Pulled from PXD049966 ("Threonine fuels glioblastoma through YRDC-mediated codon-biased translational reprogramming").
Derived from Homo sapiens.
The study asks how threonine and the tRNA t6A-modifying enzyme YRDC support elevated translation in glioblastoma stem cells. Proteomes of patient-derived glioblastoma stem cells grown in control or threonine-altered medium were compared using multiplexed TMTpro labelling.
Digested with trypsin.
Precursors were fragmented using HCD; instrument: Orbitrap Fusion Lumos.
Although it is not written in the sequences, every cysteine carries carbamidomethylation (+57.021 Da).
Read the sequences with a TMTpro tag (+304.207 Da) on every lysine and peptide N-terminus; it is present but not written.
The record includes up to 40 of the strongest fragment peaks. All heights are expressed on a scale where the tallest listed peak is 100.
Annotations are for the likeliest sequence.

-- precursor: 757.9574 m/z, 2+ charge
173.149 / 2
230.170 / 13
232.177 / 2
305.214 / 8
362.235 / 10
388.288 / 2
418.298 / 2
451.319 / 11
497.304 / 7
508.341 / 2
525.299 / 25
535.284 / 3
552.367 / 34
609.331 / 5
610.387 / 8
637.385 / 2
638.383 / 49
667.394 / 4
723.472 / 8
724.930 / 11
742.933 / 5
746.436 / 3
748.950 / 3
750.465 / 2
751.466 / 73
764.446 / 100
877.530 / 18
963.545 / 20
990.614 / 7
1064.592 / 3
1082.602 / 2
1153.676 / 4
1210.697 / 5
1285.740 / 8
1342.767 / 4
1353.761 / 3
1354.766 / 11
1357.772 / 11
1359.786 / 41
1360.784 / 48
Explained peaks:
y1: 451.319
y2: 552.367
y3: 667.394
y4: 764.446
y5: 877.530
y6: 990.614
y7: 1153.676
b1: 362.235
b2: 525.299
b3: 638.383
b4: 751.466
b6: 963.545
b7: 1064.592
y4-H2O: 746.436
a2: 497.304
a3: 610.387
a4: 723.472
p-H2O 2+: 748.950
intact tag: 305.214
First choice: GYLLPDTK, probability 0.99
PTMs: only the fixed ones
Monoisotopic mass: 1513.9001 Da
Precursor error: +0.1 ppm
Intensity explained: 68%
Bonds covered: 7 of 7
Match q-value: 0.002
Protein: Endoplasmin (HSP90B1, P14625)
Protein positions: 726-733
Measured neutral mass: 1513.900 Da
Residues the ladder does not order: none